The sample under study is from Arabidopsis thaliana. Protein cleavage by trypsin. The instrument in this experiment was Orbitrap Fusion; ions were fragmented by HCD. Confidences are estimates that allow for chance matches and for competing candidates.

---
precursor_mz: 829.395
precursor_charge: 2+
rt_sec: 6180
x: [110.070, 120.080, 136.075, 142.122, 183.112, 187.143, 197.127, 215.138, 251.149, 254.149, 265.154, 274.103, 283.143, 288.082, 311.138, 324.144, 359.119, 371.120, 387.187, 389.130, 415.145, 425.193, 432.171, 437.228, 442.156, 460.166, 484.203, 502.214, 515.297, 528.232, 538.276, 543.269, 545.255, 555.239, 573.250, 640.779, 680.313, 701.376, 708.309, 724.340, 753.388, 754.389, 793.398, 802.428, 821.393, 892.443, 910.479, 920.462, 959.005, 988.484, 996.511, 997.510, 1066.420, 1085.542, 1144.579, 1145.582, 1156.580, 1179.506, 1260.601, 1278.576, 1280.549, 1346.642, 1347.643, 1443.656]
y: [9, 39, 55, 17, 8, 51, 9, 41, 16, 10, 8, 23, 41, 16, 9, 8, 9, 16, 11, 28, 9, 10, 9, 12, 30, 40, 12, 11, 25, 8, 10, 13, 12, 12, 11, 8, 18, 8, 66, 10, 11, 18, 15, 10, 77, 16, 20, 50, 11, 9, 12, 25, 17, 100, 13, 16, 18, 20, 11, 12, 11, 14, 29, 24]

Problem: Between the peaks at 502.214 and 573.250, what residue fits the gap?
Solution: Observed difference: 71.036. Matching residue: alanine (A). Residue mass: 71.037.

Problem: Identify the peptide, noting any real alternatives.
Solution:
#1 ITGDDAPGETWHIVF	confident

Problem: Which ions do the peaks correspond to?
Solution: 265.15 [y2], 515.30 [y4], 701.38 [y5], 802.43 [y6], 988.48 [y8], 1085.54 [y9], 543.27 [y9^2], 1156.58 [y10], 1443.66 [y13], 215.14 [b2], 387.19 [b4], 502.21 [b5], 573.25 [b6], 1280.55 [b12], 640.78 [b12^2], 197.13 [b2-H2O], 254.15 [b3-H2O], 484.20 [b5-H2O], 555.24 [b6-H2O], 187.14 [a2], 545.26 [a6], 274.10 [internal TGD], 288.08 [internal GDD], 359.12 [internal GDDA], 389.13 [internal TGDD], 425.19 [internal TWH], 437.23 [internal WHI], 538.28 [internal TWHI], 708.31 [internal PGETWH], 110.07 [immonium H], 120.08 [immonium F]

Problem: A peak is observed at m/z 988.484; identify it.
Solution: m/z 988.484 is due to y8, that is, the last 8 residues (GETWHIVF), charge 1+.

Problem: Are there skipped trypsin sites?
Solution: No site was missed.